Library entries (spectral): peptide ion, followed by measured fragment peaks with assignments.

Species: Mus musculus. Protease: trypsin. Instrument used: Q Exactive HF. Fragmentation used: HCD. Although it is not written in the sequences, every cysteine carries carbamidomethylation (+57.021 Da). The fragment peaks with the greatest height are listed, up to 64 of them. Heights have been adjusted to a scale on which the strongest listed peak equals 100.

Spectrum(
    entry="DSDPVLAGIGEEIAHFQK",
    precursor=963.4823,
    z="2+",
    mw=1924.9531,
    ms2=[
    (120.081, 12, "F immonium"),
    (129.102, 11, "y1-18"),
    (147.112, 10, "y1"),
    (157.134, 8, "int(LA-28)"),
    (169.133, 75, "int(PV-28)"),
    (175.119, 9),
    (185.055, 9, "b2-18"),
    (185.128, 9, "int(LA)"),
    (197.128, 66, "int(PV)"),
    (213.086, 10, "int(DP)"),
    (214.155, 7),
    (215.139, 7),
    (258.143, 9, "y2-17"),
    (275.171, 7, "y2"),
    (285.134, 8, "int(HF)"),
    (298.104, 8),
    (300.082, 17, "b3-18"),
    (310.212, 39, "int(PVL)"),
    (312.155, 22, "int(DPV)"),
    (318.092, 24, "b3"),
    (328.112, 8),
    (381.248, 16, "int(PVLA)"),
    (397.131, 9, "b4-18"),
    (415.145, 72, "b4"),
    (422.240, 21, "y3"),
    (425.240, 12, "int(DPVL)"),
    (438.268, 9, "int(PVLAG)"),
    (486.219, 25, "a5"),
    (496.201, 12, "b5-18"),
    (496.277, 9),
    (502.211, 9),
    (514.213, 51, "b5"),
    (559.299, 51, "y4"),
    (582.277, 6),
    (609.289, 13, "b6-18"),
    (627.297, 34, "b6"),
    (630.337, 36, "y5"),
    (637.287, 10),
    (670.338, 7, "a7"),
    (680.327, 6, "b7-18"),
    (698.333, 26, "b7"),
    (706.881, 6, "y13^2"),
    (743.420, 15, "y6"),
    (755.354, 27, "b8"),
    (784.357, 10),
    (804.937, 13, "y15^2"),
    (805.436, 15, "y15^2 isotope"),
    (807.400, 12),
    (872.454, 11, "y7"),
    (878.431, 9),
    (923.452, 8),
    (954.466, 17, "precursor-18^2"),
    (1001.499, 9, "y8"),
    (1025.503, 12),
    (1058.523, 75, "y9"),
    (1082.520, 6),
    (1153.563, 10),
    (1171.608, 23, "y10"),
    (1228.629, 100, "y11"),
    (1281.652, 8, "y12-18"),
    (1299.666, 90, "y12"),
    (1412.753, 41, "y13"),
    (1511.814, 7, "y14"),
    (1608.843, 7)
]
)
Estimated probability: 0.99

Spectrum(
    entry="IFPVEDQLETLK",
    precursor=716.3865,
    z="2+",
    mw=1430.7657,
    ms2=[
    (120.081, 100, "F immonium"),
    (127.086, 58),
    (129.102, 68, "y1-18"),
    (130.086, 19, "y1-17"),
    (136.075, 46),
    (147.112, 34, "y1"),
    (157.134, 9),
    (159.091, 5),
    (169.133, 95),
    (169.149, 5),
    (171.148, 16),
    (173.128, 13),
    (175.090, 42),
    (175.118, 27),
    (176.037, 12),
    (197.128, 46),
    (201.123, 17),
    (203.083, 15),
    (215.139, 39),
    (229.118, 5),
    (233.164, 66, "a2"),
    (235.144, 15),
    (243.133, 56),
    (244.093, 4),
    (248.160, 9),
    (258.109, 5),
    (260.139, 5),
    (260.196, 8, "y2"),
    (261.126, 39),
    (261.159, 26, "b2"),
    (284.161, 5),
    (289.122, 11),
    (300.155, 9),
    (304.978, 9),
    (314.170, 24),
    (318.181, 13),
    (326.170, 16, "int(PVE)"),
    (341.145, 9),
    (357.177, 4, "int(DQL)"),
    (361.243, 14, "y3"),
    (441.197, 11, "int(PVED)"),
    (490.289, 9, "y4"),
    (539.228, 9),
    (569.254, 12, "int(PVEDQ)"),
    (579.262, 4),
    (586.313, 35),
    (678.328, 11),
    (682.337, 12, "int(PVEDQL)"),
    (700.340, 10),
    (731.429, 12, "y6"),
    (789.385, 5),
    (811.381, 10),
    (846.434, 25),
    (894.423, 5),
    (914.490, 4),
    (919.391, 5),
    (947.454, 9),
    (957.479, 11, "y8-18"),
    (975.496, 63, "y8"),
    (1004.475, 30),
    (1074.563, 27, "y9"),
    (1117.565, 10),
    (1171.619, 51, "y10"),
    (1188.587, 14)
]
)
Estimated probability: 0.99

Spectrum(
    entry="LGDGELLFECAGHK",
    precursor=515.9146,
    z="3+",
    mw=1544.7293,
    ms2=[
    (120.081, 100, "F immonium"),
    (129.102, 57, "y1-18"),
    (130.086, 39, "y1-17"),
    (136.075, 14),
    (143.118, 19, "a2"),
    (147.112, 49, "y1"),
    (156.076, 11),
    (159.091, 17),
    (171.112, 20, "b2"),
    (173.055, 15),
    (173.091, 17),
    (173.128, 87),
    (175.118, 15),
    (187.071, 26),
    (195.087, 10),
    (199.180, 10),
    (201.087, 23),
    (201.122, 28),
    (211.118, 37),
    (213.086, 16),
    (215.138, 11),
    (217.132, 18),
    (228.145, 17),
    (230.076, 13, "int(GDG)"),
    (243.133, 11),
    (244.129, 11),
    (245.076, 10),
    (262.138, 50),
    (269.124, 16),
    (270.107, 11),
    (284.170, 14, "y2"),
    (286.139, 13, "b3"),
    (300.153, 19, "int(GEL)"),
    (302.097, 25, "int(DGE)"),
    (316.113, 30),
    (337.186, 16),
    (341.106, 12),
    (341.191, 13, "y3"),
    (359.118, 12, "int(GDGE)"),
    (375.222, 20),
    (412.228, 12, "y4"),
    (427.179, 12),
    (444.270, 25),
    (472.201, 10, "b5"),
    (472.267, 55),
    (490.255, 23),
    (540.328, 9),
    (572.259, 22, "y5"),
    (619.295, 17),
    (637.250, 11),
    (647.333, 10),
    (683.289, 11, "y6-18"),
    (684.345, 26),
    (690.327, 52),
    (701.302, 28, "y6"),
    (702.287, 11),
    (741.362, 55),
    (757.333, 11),
    (784.319, 12),
    (785.321, 13),
    (826.447, 17),
    (848.367, 54, "y7"),
    (961.449, 27, "y8"),
    (1074.533, 10, "y9")
]
)
Estimated probability: 0.99

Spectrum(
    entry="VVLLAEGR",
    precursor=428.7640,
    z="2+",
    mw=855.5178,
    ms2=[
    (120.080, 5),
    (129.102, 70),
    (130.087, 3),
    (136.075, 6),
    (141.102, 3),
    (143.117, 59),
    (147.112, 5),
    (155.081, 2),
    (155.117, 2),
    (157.133, 2),
    (158.092, 8, "y1-17"),
    (167.055, 3),
    (169.096, 10),
    (171.113, 16),
    (171.148, 46, "a2"),
    (175.118, 30, "y1"),
    (185.128, 5),
    (185.164, 3),
    (186.123, 2),
    (195.112, 1),
    (199.143, 28, "b2"),
    (199.178, 10),
    (201.087, 2),
    (212.138, 9),
    (213.159, 2),
    (215.113, 4, "y2-17"),
    (226.155, 2),
    (227.175, 5),
    (228.649, 3),
    (230.149, 20),
    (232.139, 19, "y2"),
    (240.134, 2),
    (271.175, 5),
    (272.160, 2),
    (282.179, 5),
    (288.202, 2),
    (292.696, 2),
    (298.211, 2, "int(LLA)"),
    (299.206, 2),
    (312.227, 3, "b3"),
    (326.146, 2),
    (342.212, 2),
    (342.994, 1),
    (343.220, 2),
    (344.155, 2, "y3-17"),
    (359.027, 15),
    (359.239, 4),
    (361.180, 4, "y3"),
    (396.259, 2),
    (397.182, 2),
    (409.199, 10),
    (415.193, 4, "y4-17"),
    (432.218, 24, "y4"),
    (439.264, 12),
    (456.291, 100),
    (528.276, 2, "y5-17"),
    (545.302, 27, "y5"),
    (567.362, 2),
    (584.385, 17),
    (641.395, 2),
    (658.385, 51, "y6"),
    (668.410, 2),
    (685.433, 41),
    (757.453, 6, "y7")
]
)
Estimated probability: 0.95

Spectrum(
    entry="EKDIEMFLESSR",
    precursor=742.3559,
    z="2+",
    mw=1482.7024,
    ms2=[
    (120.080, 40, "F immonium"),
    (129.102, 100),
    (130.086, 17),
    (136.075, 64),
    (139.086, 4),
    (140.070, 11),
    (141.102, 4),
    (147.112, 25),
    (157.096, 22),
    (169.096, 4),
    (173.128, 11),
    (175.118, 19, "y1"),
    (185.091, 27),
    (187.143, 10),
    (199.107, 4),
    (201.123, 13),
    (202.083, 11),
    (213.086, 11),
    (215.138, 8),
    (221.953, 10),
    (222.123, 13),
    (226.118, 7),
    (230.076, 24),
    (232.140, 26),
    (239.113, 7),
    (240.133, 41, "b2-18"),
    (244.164, 19),
    (245.076, 4),
    (247.107, 20),
    (256.128, 10),
    (258.143, 9, "b2"),
    (265.116, 11),
    (267.113, 7),
    (272.124, 10),
    (337.149, 10),
    (338.180, 7),
    (345.222, 16),
    (349.181, 16, "y3"),
    (355.159, 34, "b3-18"),
    (359.118, 12),
    (373.171, 22, "b3"),
    (385.204, 7),
    (404.213, 10),
    (440.247, 8),
    (458.306, 9),
    (468.239, 4, "b4-18"),
    (478.225, 15, "y4"),
    (488.160, 8),
    (551.281, 14),
    (591.310, 15, "y5"),
    (650.347, 9),
    (738.375, 31, "y6"),
    (769.436, 8),
    (869.416, 41, "y7"),
    (883.480, 24),
    (980.451, 4, "y8-18"),
    (996.566, 20),
    (997.550, 4),
    (998.455, 52, "y8"),
    (1111.540, 24, "y9"),
    (1125.612, 14),
    (1226.567, 47, "y10"),
    (1229.586, 7),
    (1254.641, 9)
]
)
Estimated probability: 0.99